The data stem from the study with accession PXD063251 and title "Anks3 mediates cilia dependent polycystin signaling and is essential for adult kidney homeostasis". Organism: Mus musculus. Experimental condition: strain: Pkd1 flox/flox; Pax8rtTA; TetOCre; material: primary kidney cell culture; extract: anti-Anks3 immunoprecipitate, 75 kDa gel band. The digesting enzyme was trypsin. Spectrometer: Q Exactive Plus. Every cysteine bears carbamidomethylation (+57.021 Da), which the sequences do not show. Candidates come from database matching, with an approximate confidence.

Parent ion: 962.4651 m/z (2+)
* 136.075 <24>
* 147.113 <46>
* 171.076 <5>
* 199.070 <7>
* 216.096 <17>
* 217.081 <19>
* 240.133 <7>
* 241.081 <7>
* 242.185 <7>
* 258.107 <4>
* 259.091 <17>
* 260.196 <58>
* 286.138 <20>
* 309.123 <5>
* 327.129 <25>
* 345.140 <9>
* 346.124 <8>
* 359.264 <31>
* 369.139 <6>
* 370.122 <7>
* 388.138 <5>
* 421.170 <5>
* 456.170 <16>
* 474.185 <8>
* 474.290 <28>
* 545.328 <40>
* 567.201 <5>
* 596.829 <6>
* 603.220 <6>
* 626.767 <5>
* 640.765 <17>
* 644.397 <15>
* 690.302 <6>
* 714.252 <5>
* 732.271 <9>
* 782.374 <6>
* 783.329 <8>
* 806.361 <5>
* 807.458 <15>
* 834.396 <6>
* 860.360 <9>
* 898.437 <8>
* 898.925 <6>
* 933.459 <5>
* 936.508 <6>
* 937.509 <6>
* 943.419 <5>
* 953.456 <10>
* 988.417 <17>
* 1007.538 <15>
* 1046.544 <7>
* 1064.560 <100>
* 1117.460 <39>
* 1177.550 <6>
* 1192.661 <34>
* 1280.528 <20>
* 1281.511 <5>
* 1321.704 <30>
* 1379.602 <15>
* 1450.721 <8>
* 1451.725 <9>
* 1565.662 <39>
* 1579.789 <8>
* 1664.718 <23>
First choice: GASQ[+0.9840]EEEKGAEYVADVLK (0.75); something unlisted (0.25)
Precursor neutral mass: 1922.916 Da
Fragment assignments:
* 147.113 = y1
* 260.196 = y2
* 359.264 = y3
* 474.290 = y4
* 545.328 = y5
* 644.397 = y6
* 807.458 = y7
* 936.508 = y8
* 1007.538 = y9
* 1064.560 = y10
* 1192.661 = y11
* 596.829 = y11++
* 1321.704 = y12
* 1450.721 = y13
* 1579.789 = y14
* 898.437 = y16++
* 216.096 = b3
* 345.140 = b4
* 474.185 = b5
* 603.220 = b6
* 732.271 = b7
* 860.360 = b8
* 988.417 = b10
* 1117.460 = b11
* 1280.528 = b12
* 640.765 = b12++
* 1379.602 = b13
* 690.302 = b13++
* 1565.662 = b15
* 783.329 = b15++
* 1664.718 = b16
* 242.185 = y2-H2O
* 1046.544 = y10-H2O
* 327.129 = b4-H2O
* 456.170 = b5-H2O
* 714.252 = b7-H2O
* 953.456 = parent-H2O++
* 199.070 = internal SQ[+0.9840]-H2O
* 217.081 = internal SQ[+0.9840]
* 241.081 = internal Q[+0.9840]E-H2O
* 258.107 = internal GAE
* 259.091 = internal Q[+0.9840]E
* 286.138 = internal VAD
* 346.124 = internal SQ[+0.9840]E
* 421.170 = internal GAEY
* 136.075 = immonium Y
* 937.509 = y8 iso1
* 1451.725 = y13 iso1